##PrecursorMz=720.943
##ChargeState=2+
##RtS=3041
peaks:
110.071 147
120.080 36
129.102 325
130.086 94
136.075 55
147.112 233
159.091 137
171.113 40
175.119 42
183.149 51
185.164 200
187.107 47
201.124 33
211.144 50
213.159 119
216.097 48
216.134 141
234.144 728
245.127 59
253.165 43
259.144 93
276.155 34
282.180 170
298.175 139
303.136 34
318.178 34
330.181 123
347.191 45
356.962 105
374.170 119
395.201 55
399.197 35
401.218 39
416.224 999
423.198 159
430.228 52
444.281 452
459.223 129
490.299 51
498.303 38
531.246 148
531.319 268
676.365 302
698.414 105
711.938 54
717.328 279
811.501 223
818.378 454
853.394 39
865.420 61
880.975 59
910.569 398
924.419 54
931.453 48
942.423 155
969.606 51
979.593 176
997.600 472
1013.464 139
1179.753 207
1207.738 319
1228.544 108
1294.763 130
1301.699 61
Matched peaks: 147.112 is y1 +K; 234.144 is y2 +S; 444.281 is y4 +PI; 498.303 is b4; 698.414 is b6 +SL; 811.501 is b7 +L; 910.569 is b8 +V; 997.600 is b9 +S; 1207.738 is b11 +PI; 1294.763 is b12 +S; 129.102 is y1-H2O; 130.086 is y1-NH3; 216.134 is y2-H2O; 253.165 is b2-NH3; 979.593 is b9-H2O; 490.299 is b9-H2O++; 969.606 is a9; 711.938 is precursor-H2O++; 298.175 is int. SPI
Top candidate: IRVESLLVSPISK
Confidence: very high
Modifications: none
Elemental formula: C65H117N17O19
Cleavages seen: 7 of 12
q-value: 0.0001
Source protein: Pre-mRNA-splicing factor ATP-dependent RNA helicase PRP43 (PRP43, P53131)
Position in protein: 406-418
Protein's organism: Saccharomyces cerevisiae
Precursor neutral mass: 1439.871 Da

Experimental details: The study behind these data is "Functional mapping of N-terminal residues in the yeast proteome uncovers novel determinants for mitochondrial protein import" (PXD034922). The sample material stems from Saccharomyces cerevisiae. Recorded for this sample: strain: BY4741; material: cells; genotype: NAT3-protein A tagged; treatment: bait Nat3p (NatB); extract: IgG affinity purification of translating ribosomes (sel-TRAP). Protein digestion was performed with trypsin. How were the spectra acquired? On Q Exactive, using HCD.